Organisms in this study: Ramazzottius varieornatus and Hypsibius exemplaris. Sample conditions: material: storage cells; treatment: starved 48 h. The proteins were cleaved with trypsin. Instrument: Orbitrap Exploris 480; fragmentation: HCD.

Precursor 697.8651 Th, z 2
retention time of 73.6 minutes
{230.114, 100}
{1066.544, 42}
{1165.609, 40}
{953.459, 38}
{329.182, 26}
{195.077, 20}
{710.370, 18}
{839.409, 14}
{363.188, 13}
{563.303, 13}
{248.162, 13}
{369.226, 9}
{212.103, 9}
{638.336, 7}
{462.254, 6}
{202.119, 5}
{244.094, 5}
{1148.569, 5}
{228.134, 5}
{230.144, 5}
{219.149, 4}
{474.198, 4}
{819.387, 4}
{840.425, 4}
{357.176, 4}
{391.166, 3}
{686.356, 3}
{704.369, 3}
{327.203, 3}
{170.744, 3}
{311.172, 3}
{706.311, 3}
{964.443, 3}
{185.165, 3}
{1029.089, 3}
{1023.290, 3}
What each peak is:
m/z 248.162: y2+ +TK
m/z 363.188: y3+ +D
m/z 462.254: y4+ +V
m/z 563.303: y5+ +T
m/z 710.370: y6+ +F
m/z 839.409: y7+ +E
m/z 953.459: y8+ +N
m/z 1066.544: y9+ +L
m/z 1165.609: y10+ +V
m/z 230.114: b2+ +TQ
m/z 329.182: b3+ +V
m/z 638.336: y11-H2O++
m/z 212.103: b2-H2O+
m/z 311.172: b3-H2O+
m/z 202.119: a2+
m/z 228.134: internal-QV
m/z 244.094: internal-NE
m/z 327.203: internal-VLN
m/z 357.176: internal-LNE
Best candidate: TQVLNEFTVDTK - 0.99
Modified residues: none
Elemental formula: C61H99N15O22
Monoisotopic mass: 1393.7089 Da
Matched intensity: 82%
Bond coverage: 9 of 11
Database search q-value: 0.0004
Protein match: Filamin-A (BV898_02899, A0A1W0X6M3)
Position in protein: 2168-2179
Order taken from the database: T1-Q2, T11-K12